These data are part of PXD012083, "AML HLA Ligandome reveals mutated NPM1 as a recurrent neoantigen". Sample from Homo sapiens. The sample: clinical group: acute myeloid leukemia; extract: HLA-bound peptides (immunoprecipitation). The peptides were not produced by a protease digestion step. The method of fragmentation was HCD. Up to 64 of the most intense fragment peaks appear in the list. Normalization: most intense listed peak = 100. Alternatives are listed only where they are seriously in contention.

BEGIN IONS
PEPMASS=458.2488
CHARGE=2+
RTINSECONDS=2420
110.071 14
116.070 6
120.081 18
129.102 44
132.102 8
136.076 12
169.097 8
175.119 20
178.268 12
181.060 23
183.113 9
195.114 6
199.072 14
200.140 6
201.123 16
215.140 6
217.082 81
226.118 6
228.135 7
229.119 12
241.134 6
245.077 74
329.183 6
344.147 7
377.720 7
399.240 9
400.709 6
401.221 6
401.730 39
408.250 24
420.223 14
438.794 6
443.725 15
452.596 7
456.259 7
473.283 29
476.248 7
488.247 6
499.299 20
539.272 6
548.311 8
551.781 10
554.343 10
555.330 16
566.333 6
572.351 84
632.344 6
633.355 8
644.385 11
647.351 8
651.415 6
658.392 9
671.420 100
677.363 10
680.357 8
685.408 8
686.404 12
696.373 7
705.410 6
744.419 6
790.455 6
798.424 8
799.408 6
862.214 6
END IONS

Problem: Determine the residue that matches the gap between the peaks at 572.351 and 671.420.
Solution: Difference 99.069, in line with valine (V) (residue mass 99.068).

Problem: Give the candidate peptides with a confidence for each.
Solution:
- DEVVRAQV: 99%

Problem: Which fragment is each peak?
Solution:
473.28 y4
572.35 y5
671.42 y6
245.08 b2
344.15 b3
228.14 y2-H2O
229.12 y2-NH3
456.26 y4-NH3
555.33 y5-NH3
217.08 a2

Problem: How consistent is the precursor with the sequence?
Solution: Error in ppm: +1.0 (calculated m/z 458.2483).

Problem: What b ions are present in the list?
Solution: b2 and b3.